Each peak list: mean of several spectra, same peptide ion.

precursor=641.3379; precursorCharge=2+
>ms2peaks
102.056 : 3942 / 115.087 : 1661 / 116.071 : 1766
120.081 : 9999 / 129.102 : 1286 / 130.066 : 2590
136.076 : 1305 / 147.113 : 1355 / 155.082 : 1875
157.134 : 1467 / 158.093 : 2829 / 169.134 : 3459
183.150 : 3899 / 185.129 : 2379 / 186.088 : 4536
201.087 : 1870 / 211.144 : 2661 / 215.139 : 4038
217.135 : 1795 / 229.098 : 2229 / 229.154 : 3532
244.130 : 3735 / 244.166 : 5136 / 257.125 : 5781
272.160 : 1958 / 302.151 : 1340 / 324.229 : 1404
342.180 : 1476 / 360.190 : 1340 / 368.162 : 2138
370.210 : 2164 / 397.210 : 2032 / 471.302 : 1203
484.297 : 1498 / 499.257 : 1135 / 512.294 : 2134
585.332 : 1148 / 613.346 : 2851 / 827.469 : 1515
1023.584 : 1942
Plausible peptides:
  EEPVEIQNVPK (99%)
Modifications: none | Monoisotopic mass: 1280.6612 Da | Bond coverage: 5 of 10 | Species: Escherichia coli
Explained peaks: 102.06 is a1, 129.10 is y1-H2O, 147.11 is y1, 244.17 is y2, 512.29 is y9++, 585.33 is y5, 827.47 is y7, 1023.58 is y9

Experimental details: The sample derives from Escherichia coli. Fragmented using HCD.